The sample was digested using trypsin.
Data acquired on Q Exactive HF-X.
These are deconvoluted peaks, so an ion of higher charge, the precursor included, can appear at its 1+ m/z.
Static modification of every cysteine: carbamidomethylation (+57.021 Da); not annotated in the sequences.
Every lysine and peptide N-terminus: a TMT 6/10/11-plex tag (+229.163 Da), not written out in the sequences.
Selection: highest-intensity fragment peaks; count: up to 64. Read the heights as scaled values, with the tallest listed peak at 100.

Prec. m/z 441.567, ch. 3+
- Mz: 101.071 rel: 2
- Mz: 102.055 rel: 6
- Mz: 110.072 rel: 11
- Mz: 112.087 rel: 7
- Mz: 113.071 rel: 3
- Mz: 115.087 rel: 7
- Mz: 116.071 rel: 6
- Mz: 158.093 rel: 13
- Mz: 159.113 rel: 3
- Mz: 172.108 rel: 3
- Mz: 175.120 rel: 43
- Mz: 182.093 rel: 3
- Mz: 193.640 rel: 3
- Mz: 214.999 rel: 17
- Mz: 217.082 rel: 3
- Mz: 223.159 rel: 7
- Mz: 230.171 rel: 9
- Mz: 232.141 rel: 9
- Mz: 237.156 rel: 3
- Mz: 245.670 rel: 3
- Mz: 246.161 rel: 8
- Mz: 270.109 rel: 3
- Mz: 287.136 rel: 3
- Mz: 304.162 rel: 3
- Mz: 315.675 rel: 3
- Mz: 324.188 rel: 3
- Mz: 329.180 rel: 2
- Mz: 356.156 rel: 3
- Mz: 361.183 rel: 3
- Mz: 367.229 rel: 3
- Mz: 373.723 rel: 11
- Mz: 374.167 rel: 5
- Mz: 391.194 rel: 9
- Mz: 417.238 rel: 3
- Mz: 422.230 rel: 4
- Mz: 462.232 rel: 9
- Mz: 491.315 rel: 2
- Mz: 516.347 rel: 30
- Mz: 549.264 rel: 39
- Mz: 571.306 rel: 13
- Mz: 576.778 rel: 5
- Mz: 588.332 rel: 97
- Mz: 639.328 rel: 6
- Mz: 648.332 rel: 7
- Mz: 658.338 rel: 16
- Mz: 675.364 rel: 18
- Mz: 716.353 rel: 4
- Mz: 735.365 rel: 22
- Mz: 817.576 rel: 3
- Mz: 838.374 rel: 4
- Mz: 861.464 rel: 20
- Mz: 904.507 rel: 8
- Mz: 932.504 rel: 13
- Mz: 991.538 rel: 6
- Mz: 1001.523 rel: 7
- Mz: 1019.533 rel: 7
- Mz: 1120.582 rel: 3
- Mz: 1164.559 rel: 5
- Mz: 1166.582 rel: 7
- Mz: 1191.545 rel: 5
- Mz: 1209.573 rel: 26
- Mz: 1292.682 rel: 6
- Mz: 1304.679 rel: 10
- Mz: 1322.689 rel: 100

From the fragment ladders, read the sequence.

A precursor at m/z 441.567 with charge 3+ means a neutral mass of 1321.679 Da.

y ions in order from the C-terminus, measured from water plus a proton (19.018):
y1 175.120: +156.102 = R
y2 304.162: +129.042 = E
y3 391.194: +87.032 = S
y4 462.232: +71.038 = A
y5 549.264: +87.032 = S
y6 648.332: +99.068 = V
y7 735.365: +87.033 = S
Last y -> MH+ (whole peptide): 587.32 = a gap (residues unknown)

b ladder, read from the N-terminal end, beginning with a proton (1.007):
b 588.332: +587.325 = a gap (residues unknown)
b 675.364: +87.032 = S
b 861.464: +186.100 = a mass that would fit S + V
b 932.504: +71.040 = A
b 1019.533: +87.029 = S
Final b -> MH+ less water: 285.14 = a mass that would fit E + R, or V + W

Combined: {587.325}SVSASER. These steps give only the mass of each gap.

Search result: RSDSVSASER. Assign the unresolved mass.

587.325 = [+229.1629]-RSD (calculated 587.323)
The peptide's calculated mass is 1321.679 Da.

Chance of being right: 99%
Peak annotations: 1322.689 is parent, 588.332 is b(3), 175.120 is y(1), 549.264 is y(5), 735.365 is y(7), 861.464 is b(6), 675.364 is b(4), 658.338 is b(4)-NH3, 932.504 is b(7), 158.093 is y(1)-NH3, 571.306 is b(3)-NH3, 391.194 is y(3), 230.171 is whole tag, 462.232 is y(4), 904.507 is a(7), 1019.533 is b(8), 1001.523 is b(8)-H2O, 648.332 is y(6), 112.087 is imm. R-NH3, 102.055 is imm. E, 991.538 is a(8), 374.167 is y(3)-NH3, 422.230 is b(6)-H2O++, 237.156 is b(2)++, 287.136 is y(2)-NH3, 217.082 is int. SE, 193.640 is b(1)++, 304.162 is y(2), 329.180 is b(4)-H2O++